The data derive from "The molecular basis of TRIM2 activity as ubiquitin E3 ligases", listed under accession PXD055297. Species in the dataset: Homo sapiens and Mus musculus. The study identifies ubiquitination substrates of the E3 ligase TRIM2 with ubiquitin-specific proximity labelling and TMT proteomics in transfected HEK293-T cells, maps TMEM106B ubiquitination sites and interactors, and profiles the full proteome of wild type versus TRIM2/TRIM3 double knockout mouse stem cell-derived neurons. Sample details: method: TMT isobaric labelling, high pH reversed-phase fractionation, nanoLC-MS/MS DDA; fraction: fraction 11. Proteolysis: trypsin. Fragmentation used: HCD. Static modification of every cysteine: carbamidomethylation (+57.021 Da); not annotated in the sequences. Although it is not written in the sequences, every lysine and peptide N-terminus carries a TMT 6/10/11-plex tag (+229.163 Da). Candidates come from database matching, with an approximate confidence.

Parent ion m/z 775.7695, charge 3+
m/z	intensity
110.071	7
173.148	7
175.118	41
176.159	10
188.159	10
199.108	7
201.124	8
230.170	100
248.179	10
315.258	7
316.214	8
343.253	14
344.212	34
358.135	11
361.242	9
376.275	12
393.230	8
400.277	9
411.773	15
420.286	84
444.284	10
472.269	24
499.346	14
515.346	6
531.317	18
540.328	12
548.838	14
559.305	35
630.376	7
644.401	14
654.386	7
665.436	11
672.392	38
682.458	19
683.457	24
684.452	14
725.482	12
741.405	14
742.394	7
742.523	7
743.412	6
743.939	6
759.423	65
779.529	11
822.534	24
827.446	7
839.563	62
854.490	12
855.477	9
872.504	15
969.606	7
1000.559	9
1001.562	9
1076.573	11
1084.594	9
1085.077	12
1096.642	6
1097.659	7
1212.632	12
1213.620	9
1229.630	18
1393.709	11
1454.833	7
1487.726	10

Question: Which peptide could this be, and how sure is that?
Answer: NQSLSLQNDQEPPLKR [0.99]

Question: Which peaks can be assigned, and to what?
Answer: y1 (175.118), internal SL (201.124), tag ion (230.170), a1 (316.214), b1 (344.212), internal QND (358.135), y5-NH3 2+ (411.773), y5 2+ (420.286), a2 (444.284), b2 (472.269), y2-NH3 (515.346), a3 (531.317), y7-NH3 2+ (540.328), y7 2+ (548.838), b3 (559.305), b4-H2O (654.386), b4 (672.392), y4-NH3 (725.482), b5-H2O (741.405), b5-NH3 (742.394), y4 (742.523), b5 (759.423), y5-NH3 (822.534), y12 2+ (827.446), y5 (839.563), b6-H2O (854.490), b6-NH3 (855.477), b6 (872.504), b7 (1000.559), b7 isotope (1001.562), b9 (1229.630)

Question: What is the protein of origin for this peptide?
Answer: tRNA (guanine(37)-N(1))-methyltransferase (Trmt5, Q9D0C4, Mus musculus), residues 469 to 484.

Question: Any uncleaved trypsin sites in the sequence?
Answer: 1; cleavage was missed after K15.

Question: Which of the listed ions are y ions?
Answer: y1, y4, y5, y7 and y12.

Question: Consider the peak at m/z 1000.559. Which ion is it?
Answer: The m/z 1000.559 peak is b7, meaning the first 7 residues (NQSLSLQ), charge 1+.